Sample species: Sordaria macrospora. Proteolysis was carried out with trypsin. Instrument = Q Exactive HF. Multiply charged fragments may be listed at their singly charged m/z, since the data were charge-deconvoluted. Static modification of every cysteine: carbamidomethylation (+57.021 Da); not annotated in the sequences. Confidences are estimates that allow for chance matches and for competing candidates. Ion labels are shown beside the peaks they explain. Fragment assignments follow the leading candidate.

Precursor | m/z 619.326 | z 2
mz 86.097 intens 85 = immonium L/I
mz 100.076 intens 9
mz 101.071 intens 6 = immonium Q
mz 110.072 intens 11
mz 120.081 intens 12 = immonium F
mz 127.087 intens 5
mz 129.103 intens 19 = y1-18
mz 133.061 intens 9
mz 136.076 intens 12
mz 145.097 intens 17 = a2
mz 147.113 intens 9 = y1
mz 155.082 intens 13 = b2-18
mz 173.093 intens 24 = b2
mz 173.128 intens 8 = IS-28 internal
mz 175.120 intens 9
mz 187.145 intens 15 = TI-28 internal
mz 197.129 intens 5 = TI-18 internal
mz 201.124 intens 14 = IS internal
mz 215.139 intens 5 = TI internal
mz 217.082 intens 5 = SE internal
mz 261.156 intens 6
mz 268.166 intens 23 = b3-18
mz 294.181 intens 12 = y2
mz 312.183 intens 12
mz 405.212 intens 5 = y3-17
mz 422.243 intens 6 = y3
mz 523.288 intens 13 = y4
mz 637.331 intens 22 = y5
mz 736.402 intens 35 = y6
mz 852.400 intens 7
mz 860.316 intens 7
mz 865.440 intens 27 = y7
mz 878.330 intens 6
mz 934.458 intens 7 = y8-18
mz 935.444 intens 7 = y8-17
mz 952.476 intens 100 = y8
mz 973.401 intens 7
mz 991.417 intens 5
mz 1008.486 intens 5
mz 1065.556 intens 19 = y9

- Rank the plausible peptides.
  ATISEVNTQFK, 99%

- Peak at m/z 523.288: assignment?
  The ion observed at m/z 523.288 is y4. It represents the last 4 residues (TQFK), charge 1+.

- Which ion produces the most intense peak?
  m/z 952.476 is labelled y8, which refers to the last 8 residues (SEVNTQFK), charge 1+.

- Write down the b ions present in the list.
  b2.